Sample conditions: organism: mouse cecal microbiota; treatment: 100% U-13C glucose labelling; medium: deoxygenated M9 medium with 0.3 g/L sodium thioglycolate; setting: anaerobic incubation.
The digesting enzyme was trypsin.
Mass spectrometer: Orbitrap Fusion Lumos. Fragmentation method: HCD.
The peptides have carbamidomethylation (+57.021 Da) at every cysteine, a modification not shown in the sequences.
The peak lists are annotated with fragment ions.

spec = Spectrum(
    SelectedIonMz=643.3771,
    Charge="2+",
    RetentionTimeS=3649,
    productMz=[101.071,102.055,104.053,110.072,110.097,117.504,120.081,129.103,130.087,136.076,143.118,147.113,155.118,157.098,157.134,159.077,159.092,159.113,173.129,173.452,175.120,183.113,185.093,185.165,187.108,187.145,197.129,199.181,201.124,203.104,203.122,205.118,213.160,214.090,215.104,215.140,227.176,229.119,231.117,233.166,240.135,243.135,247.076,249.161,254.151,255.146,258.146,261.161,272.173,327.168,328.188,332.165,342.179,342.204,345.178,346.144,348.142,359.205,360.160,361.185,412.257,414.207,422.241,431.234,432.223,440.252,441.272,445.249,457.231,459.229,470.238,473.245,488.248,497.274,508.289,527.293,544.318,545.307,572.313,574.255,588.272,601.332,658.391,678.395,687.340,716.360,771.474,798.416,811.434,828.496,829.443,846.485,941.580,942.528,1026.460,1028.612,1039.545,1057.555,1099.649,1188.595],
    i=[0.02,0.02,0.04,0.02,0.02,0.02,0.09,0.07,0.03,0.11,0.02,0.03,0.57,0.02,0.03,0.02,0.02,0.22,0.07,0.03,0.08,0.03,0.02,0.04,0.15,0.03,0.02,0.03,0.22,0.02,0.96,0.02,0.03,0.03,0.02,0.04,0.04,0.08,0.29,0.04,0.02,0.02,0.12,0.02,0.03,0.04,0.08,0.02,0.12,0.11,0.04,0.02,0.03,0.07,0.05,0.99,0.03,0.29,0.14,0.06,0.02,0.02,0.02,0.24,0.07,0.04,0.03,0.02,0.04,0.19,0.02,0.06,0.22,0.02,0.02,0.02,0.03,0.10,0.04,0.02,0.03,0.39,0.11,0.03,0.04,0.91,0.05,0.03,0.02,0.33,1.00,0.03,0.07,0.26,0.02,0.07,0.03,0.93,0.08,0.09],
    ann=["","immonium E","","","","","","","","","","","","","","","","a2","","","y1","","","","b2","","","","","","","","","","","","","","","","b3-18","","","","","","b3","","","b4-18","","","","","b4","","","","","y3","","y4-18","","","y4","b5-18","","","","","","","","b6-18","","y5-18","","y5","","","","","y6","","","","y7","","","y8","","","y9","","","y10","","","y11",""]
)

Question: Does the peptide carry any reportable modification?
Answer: Modifications to report: none.

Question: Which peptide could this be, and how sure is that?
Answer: SVASIGLLIAGER, 0.99
Probably co-isolated: VMDILDLESPR/2 at m/z 644.33, with b2 231.12, y2 272.17, b3 346.14, y3 359.21, b4 459.23, y4 488.25, b5 572.31, y5 601.33, b6 687.34, y6 716.36, y7 829.44, y8 942.53, y9 1057.56, y10 1188.60